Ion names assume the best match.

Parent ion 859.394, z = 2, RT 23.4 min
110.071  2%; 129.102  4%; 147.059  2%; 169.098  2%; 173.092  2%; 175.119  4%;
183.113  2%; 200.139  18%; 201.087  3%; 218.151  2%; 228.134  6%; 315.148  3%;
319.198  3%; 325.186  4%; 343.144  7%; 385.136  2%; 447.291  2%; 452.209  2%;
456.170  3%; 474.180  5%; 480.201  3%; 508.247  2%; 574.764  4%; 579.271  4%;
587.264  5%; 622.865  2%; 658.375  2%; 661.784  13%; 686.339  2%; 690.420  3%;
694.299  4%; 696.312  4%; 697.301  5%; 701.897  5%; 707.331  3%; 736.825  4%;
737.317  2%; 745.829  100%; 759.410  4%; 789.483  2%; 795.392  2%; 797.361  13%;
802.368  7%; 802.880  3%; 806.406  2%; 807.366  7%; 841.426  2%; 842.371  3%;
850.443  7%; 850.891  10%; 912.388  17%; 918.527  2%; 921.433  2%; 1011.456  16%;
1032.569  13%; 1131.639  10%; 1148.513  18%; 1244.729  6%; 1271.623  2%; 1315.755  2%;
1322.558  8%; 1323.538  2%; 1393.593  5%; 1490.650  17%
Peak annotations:
m/z 175.119: y1 +R
m/z 508.247: y4 +GFE
m/z 696.312: y6 +GM
m/z 797.361: y7 +T
m/z 912.388: y8 +D
m/z 1011.456: y9 +V
m/z 1148.513: y10 +H
m/z 574.764: y10(2+)
m/z 1322.558: y11 +C(pam)
m/z 661.784: y11(2+)
m/z 1393.593: y12 +A
m/z 697.301: y12(2+)
m/z 1490.650: y13 +P
m/z 745.829: y13(2+)
m/z 802.368: y14(2+) +L
m/z 228.134: b2 +NL
m/z 325.186: b3 +P
m/z 707.331: b6 +AC(pam)H
m/z 736.825: y13-H2O(2+)
m/z 737.317: y13-NH3(2+)
m/z 452.209: b8-H2O(2+)
m/z 200.139: a2
m/z 169.098: int(PA)
m/z 343.144: int(PAC(pam))
m/z 480.201: int(PAC(pam)H)
m/z 579.271: int(PAC(pam)HV)
m/z 694.299: int(PAC(pam)HVD)
m/z 110.071: Imm-H
Suggested sequence: NLPAC(pam)HVDTGMGFER (prob. 0.90)
PTMs: propionamide on C5
Theoretical neutral mass: 1716.7712 Da
Explained intensity: 70%
Cleavages seen: 11 of 14
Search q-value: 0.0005
From protein: Alanine--tRNA ligase (alaS, B2UKT4)
Location: 233-247
Organism: Akkermansia muciniphila
Measured neutral mass: 1716.773 Da
Stretches of unproven order: G10-M11, G12-E14

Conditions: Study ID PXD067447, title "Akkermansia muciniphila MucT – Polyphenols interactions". Biological source: Akkermansia muciniphila ATCC BAA-835. Experimental condition: strain: MucT (ATCC BAA-835); material: cells; medium: basal medium; treatment: vehicle control; time: 12 h. The proteins underwent trypsin digestion. MS2 spectra: HCD, acquired on Orbitrap Exploris 480.